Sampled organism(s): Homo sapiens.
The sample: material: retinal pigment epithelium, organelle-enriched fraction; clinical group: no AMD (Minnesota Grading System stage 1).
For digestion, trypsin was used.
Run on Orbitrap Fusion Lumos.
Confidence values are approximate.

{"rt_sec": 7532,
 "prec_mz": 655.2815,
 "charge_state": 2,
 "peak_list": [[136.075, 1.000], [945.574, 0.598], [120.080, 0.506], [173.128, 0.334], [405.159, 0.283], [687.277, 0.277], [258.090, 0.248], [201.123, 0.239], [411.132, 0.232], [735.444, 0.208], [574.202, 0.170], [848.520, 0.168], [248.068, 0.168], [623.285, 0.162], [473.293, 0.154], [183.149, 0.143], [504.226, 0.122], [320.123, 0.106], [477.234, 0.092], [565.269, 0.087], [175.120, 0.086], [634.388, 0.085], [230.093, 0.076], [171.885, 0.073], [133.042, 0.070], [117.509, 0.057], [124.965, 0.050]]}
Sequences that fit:
* SC[Carbamidomethyl]YYLPC[Carbamidomethyl]FVT	0.80
Neutral mass: 1308.548 Da
Annotated peaks:
- immonium F, 120.080
- immonium C(cam), 133.042
- immonium Y, 136.075
- y2-H2O, 201.123
- internal PC[Carbamidomethyl]-CO, 230.093
- b2, 248.068
- internal PC[Carbamidomethyl], 258.090
- internal PC[Carbamidomethyl]F, 405.159
- b3, 411.132
- internal PC[Carbamidomethyl]FV, 504.226
- b4, 574.202
- y5, 623.285
- b5, 687.277